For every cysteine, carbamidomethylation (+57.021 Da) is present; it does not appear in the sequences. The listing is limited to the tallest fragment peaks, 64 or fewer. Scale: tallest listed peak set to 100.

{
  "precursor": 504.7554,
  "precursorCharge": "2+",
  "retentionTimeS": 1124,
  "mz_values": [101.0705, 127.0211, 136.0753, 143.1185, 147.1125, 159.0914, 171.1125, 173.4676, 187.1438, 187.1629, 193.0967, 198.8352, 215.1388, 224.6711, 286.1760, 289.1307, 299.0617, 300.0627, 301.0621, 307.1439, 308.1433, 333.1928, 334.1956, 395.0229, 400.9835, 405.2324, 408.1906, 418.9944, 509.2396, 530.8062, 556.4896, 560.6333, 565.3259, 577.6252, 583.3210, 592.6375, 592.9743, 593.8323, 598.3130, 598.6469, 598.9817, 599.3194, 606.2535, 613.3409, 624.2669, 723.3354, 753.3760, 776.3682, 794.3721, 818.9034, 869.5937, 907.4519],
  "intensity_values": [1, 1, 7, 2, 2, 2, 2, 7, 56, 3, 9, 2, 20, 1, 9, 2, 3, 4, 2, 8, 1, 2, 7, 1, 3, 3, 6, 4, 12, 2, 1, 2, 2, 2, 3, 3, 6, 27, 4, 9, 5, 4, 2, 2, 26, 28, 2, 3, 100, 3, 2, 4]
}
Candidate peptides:
  TLAVDTTCK, firm, 99%
PTMs: only the fixed ones; Elemental formula: C41H73N11O16S; Monoisotopic mass: 1007.4957 Da; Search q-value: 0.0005; Source protein: Transketolase (tkt1, B6K5F9); Neutral mass: 1007.496 Da; Residues whose order the peaks leave open: none
Peak annotations: 143.1185: int AV-CO; 147.1125: y1; 171.1125: int AV; 187.1438: a2; 215.1388: b2; 286.1760: b3; 289.1307: y2-H2O; 307.1439: y2; 408.1906: y3; 509.2396: y4; 606.2535: y5-H2O; 624.2669: y5; 723.3354: y6; 776.3682: y7-H2O; 794.3721: y7; 907.4519: y8

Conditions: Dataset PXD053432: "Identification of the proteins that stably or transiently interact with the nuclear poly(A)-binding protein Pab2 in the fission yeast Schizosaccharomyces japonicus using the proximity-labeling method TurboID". The sample was obtained from Schizosaccharomyces japonicus. The protease used was trypsin. The fragmentation method was HCD, and the measurements were made on Orbitrap Fusion.